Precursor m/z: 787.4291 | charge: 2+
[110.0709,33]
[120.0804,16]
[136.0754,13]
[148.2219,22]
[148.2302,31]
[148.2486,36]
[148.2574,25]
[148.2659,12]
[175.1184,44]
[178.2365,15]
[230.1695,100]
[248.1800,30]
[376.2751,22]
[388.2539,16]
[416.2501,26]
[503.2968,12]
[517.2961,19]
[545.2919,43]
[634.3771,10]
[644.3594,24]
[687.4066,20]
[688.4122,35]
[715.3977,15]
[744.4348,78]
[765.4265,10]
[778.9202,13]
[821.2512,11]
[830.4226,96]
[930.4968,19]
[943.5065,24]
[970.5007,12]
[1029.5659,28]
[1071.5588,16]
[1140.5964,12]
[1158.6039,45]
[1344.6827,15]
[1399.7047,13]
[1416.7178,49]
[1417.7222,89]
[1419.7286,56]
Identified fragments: 230.1695 -> whole tag; 830.4226 -> b5; 744.4348 -> y6; 1158.6039 -> b8; 175.1184 -> y1; 545.2919 -> b2; 1029.5659 -> y9; 416.2501 -> b1; 644.3594 -> b3; 943.5065 -> b6; 930.4968 -> y8; 517.2961 -> a2; 1071.5588 -> b7; 388.2539 -> a1; 715.3977 -> b4; 778.9202 -> p-NH3++; 1140.5964 -> b8-H2O; 503.2968 -> y4
Top candidate: [TMT6plex]-WEVADLQSQLR (99%)
Calculated monoisotopic mass: 1572.8463 Da; Cleavages seen: 9 of 10; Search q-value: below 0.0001; Species: Felis catus; Observed mass: 1572.844 Da; Order not fixed by the main ion series: Q9-L10

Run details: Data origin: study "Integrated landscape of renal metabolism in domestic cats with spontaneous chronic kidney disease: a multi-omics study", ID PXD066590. The sample was prepared from Felis catus. Recorded for this sample: material: kidney medulla. Peptides were produced with trypsin as the protease. Mass spectrometer: Orbitrap Fusion Lumos.